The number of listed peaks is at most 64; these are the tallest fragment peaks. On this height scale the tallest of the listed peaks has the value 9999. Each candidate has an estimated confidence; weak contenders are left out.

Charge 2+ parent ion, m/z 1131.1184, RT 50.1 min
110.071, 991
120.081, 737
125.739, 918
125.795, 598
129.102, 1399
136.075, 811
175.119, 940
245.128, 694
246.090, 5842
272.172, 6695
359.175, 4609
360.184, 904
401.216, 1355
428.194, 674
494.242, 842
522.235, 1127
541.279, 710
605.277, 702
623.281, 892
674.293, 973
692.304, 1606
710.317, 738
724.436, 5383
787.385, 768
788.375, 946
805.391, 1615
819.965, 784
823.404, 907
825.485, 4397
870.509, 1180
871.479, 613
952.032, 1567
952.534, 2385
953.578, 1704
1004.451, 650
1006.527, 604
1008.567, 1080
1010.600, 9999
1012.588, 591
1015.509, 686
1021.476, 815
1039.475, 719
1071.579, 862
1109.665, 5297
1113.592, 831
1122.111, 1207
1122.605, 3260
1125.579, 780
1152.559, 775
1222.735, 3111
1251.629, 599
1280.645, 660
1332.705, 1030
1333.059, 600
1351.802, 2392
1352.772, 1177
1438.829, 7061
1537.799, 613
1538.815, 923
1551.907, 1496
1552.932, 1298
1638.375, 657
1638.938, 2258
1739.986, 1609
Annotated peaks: {"y1": 175.12, "y2": 272.17, "y3": 401.22, "y6": 724.44, "y7": 825.49, "y8": 953.58, "y9": 1010.60, "y10": 1109.67, "y11": 1222.74, "y12": 1351.80, "y13": 1438.83, "y14": 1551.91, "y15": 1638.94, "y15++": 819.97, "y16": 1739.99, "y16++": 870.51, "y17++": 952.03, "y18++": 1008.57, "b2": 246.09, "b3": 359.18, "b4": 522.24, "b5": 623.28, "b6": 710.32, "b7": 823.40, "b9": 1039.48, "b10": 1152.56, "b11": 1251.63, "b14": 1537.80, "b5-H2O": 605.28, "b6-H2O": 692.30, "b7-H2O": 805.39, "b9-H2O": 1021.48, "a4": 494.24, "prec-H2O++": 1122.11, "prec-NH3++": 1122.61, "imm(Y)": 136.08, "y17++ iso1": 952.53, "b14 iso1": 1538.82}
Best match: MNIYTSISELVGKTPLLEPR
Certainty: 0.99
Mods: none; Chemical formula: C101H169N25O31S; Calculated monoisotopic mass: 2260.2137 Da; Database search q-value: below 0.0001; Protein match: cysteine synthase (Amuc_1301, B2URP0); Residues: 1-20; Measured neutral mass: 2260.222 Da; Order not fixed by the main ion series: M1-N2, P15-L17

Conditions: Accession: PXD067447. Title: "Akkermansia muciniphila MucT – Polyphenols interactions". The analysed material came from Akkermansia muciniphila ATCC BAA-835. Conditions of this sample: strain: MucT (ATCC BAA-835); material: cells; medium: basal medium; treatment: vehicle control; time: 21 h. Enzyme: trypsin. Setup: Orbitrap Exploris 480, HCD.